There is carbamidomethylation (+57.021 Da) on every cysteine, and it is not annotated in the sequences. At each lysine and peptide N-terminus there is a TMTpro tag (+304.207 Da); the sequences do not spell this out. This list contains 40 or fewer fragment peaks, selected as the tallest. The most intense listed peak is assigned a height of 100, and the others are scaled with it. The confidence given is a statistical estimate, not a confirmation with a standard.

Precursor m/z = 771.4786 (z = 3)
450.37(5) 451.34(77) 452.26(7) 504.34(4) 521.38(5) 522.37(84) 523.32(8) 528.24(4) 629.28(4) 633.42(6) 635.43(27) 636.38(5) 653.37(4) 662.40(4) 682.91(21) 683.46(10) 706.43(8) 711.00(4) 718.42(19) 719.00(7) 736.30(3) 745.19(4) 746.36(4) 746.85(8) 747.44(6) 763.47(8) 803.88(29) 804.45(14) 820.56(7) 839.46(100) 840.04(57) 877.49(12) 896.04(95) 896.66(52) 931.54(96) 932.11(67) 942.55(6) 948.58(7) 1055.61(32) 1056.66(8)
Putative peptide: ALAADPVLPLVAGGGALAK (almost certain, 99%)
PTMs: only the fixed ones | Molecular formula: C94[13C]14H184N22[15N]4O28 | Calculated monoisotopic mass: 2311.4124 Da | Error: +0.7 ppm | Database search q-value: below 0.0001 | Taxon: Streptomyces formicae | Observed mass: 2311.414 Da
Fragment matches: 451.34: y1+, 522.37: y2+, 635.43: y3+, 706.43: y4+, 763.47: y5+, 820.56: y6+, 877.49: y7+, 948.58: y8+, 746.36: b5+, 942.55: b7+, 1055.61: b8+, 633.42: b10++, 682.91: b11++, 803.88: b15++, 839.46: b16++, 896.04: b17++, 931.54: b18++, 504.34: y2-H2O+, 718.42: b12++ or a5+, 452.26: y1+ M+1, 523.32: y2+ M+1, 636.38: y3+ M+1, 1056.66: b8+ M+1

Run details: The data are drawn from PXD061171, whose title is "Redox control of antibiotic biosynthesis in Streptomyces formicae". Sampled organism(s): Streptomyces formicae. Recorded for this sample: material: whole-cell biomass; medium: SFM agar; time: 5 days growth. The digest was prepared with trypsin. Tandem mass spectra were obtained on Orbitrap Eclipse by means of CID fragmentation. Fragments were measured at unit resolution, so match them within 0.5 m/z.